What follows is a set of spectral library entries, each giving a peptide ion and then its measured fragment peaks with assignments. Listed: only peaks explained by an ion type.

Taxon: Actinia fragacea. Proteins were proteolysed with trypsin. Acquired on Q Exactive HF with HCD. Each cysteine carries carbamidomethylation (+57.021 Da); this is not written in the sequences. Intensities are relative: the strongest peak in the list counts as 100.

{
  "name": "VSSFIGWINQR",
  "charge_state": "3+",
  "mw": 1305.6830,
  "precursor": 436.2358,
  "peakList": [[120.081,58,"imm(F)"],[158.093,8,"y1-NH3"],[159.092,83,"imm(W)"],[159.113,16,"a2"],[175.119,35,"y1"],[187.108,14,"b2"],[207.113,9,"internal SF-CO"],[216.114,8,"internal GW-CO"],[235.108,15,"internal SF"],[244.109,16,"internal GW"],[256.130,10,"b3-H2O"],[286.152,12,"y2-NH3"],[303.177,6,"y2"],[304.130,17,"internal SSF-H2O"],[322.139,11,"internal SSF"],[400.194,19,"y3-NH3"],[403.198,12,"b4-H2O"],[417.221,100,"y3"],[513.281,6,"y4-NH3"],[530.304,74,"y4"],[716.383,21,"y5"],[773.403,47,"y6"],[886.486,7,"y7"]]
}
Confidence: high